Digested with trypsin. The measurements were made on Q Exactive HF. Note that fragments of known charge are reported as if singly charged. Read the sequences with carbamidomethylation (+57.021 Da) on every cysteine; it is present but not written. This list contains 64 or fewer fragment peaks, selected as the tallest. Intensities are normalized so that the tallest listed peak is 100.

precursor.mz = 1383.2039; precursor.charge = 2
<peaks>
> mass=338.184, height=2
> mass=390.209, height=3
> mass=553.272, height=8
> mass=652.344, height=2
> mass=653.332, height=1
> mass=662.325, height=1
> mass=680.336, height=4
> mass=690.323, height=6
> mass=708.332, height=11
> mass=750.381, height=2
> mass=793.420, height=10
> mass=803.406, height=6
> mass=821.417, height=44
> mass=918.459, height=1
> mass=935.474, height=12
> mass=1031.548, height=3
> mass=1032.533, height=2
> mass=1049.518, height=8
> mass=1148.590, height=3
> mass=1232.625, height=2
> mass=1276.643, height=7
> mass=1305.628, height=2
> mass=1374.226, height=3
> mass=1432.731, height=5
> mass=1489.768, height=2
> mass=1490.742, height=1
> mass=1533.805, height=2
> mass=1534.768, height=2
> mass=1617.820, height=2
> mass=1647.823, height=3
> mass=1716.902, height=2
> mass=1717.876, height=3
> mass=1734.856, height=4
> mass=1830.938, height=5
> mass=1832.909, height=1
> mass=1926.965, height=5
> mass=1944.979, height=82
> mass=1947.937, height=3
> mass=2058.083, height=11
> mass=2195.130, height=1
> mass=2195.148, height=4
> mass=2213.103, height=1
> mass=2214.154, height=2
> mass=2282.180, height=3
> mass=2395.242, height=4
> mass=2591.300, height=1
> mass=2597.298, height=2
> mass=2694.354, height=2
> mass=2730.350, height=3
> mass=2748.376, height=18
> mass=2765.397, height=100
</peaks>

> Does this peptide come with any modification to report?
Negative.

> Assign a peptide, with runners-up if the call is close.
APSDLSHLPISNTGVQVNPWVYSQR
Reliability: near certain
Other possibilities: -

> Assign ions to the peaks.
338.184: internal LSH | 390.209: y3 | 553.272: y4 | 652.344: y5 | 680.336: a7 | 690.323: b7-18 | 708.332: b7 | 793.420: a8 | 803.406: b8-18 | 821.417: b8 | 918.459: b9 | 935.474: y7 | 1031.548: b10 | 1049.518: y8 | 1148.590: y9 | 1232.625: b12 | 1276.643: y10 | 1432.731: y12 | 1489.768: b15 | 1533.805: y13 | 1617.820: b16 | 1647.823: y14 | 1716.902: b17 | 1734.856: y15 | 1830.938: b18 | 1926.965: y17-18 | 1944.979: y17 | 2058.083: y18 | 2195.130: y19 | 2213.103: b21 | 2282.180: y20 | 2395.242: y21 | 2591.300: b24 | 2597.298: y23 | 2694.354: y24 | 2765.397: parent

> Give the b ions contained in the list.
b7, b8, b9, b10, b12, b15, b16, b17, b18, b21 and b24.

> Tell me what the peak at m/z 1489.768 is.
Peak m/z 1489.768 -> b15: the first 15 residues (APSDLSHLPISNTGV), charge 1+.